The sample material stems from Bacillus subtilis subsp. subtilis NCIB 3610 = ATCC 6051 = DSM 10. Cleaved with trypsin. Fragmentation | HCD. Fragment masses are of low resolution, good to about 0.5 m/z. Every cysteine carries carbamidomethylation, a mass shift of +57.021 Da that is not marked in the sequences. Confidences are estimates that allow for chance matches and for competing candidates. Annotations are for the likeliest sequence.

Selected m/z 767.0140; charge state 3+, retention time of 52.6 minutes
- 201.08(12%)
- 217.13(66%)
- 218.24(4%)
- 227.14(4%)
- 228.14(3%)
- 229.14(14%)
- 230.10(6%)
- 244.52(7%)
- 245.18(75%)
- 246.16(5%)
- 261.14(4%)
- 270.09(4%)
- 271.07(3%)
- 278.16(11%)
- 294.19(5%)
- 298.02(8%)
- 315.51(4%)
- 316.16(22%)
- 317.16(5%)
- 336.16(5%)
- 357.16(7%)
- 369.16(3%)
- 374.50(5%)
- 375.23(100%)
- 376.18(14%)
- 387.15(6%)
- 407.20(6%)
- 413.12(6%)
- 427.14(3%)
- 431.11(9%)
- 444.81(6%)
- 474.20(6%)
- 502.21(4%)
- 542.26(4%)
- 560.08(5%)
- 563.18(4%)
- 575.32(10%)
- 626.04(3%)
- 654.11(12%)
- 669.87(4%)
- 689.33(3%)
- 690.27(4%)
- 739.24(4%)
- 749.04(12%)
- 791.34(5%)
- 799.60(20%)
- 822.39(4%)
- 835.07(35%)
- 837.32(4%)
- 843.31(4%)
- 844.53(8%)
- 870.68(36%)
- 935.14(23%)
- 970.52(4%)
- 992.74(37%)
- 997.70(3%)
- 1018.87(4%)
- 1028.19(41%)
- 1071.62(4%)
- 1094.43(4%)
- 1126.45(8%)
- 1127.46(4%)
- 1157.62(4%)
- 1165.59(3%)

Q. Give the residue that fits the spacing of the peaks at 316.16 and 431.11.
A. Measured gap 114.95 versus residue mass 115.03: a match to aspartate (D).

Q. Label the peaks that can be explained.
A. 278.16 = y2+ +MK, 375.23 = y3+ +P, 474.20 = y4+ +V, 575.32 = y5+ +T, 690.27 = y6+ +D, 669.87 = y11++, 749.04 = y13++ +SA, 799.60 = y14++ +T, 835.07 = y15++ +A, 870.68 = y16++ +A, 935.14 = y17++ +E, 992.74 = y18++ +D, 1028.19 = y19++ +A, 245.18 = b2+ +DE, 316.16 = b3+ +A, 431.11 = b4+ +D, 261.14 = y2-NH3+, 357.16 = y3-H2O+, 227.14 = b2-H2O+, 298.02 = b3-H2O+, 413.12 = b4-H2O+, 542.26 = b5-H2O+, 217.13 = a2+, 376.18 = y3+ isotope

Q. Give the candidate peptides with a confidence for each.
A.
1) DEADEAATSAMRDVFDTVPMK	0.99

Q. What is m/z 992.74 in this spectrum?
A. m/z: 992.74 | Ion: y18++ | Description: the last 18 residues (DEAATSAMRDVFDTVPMK), charge 2+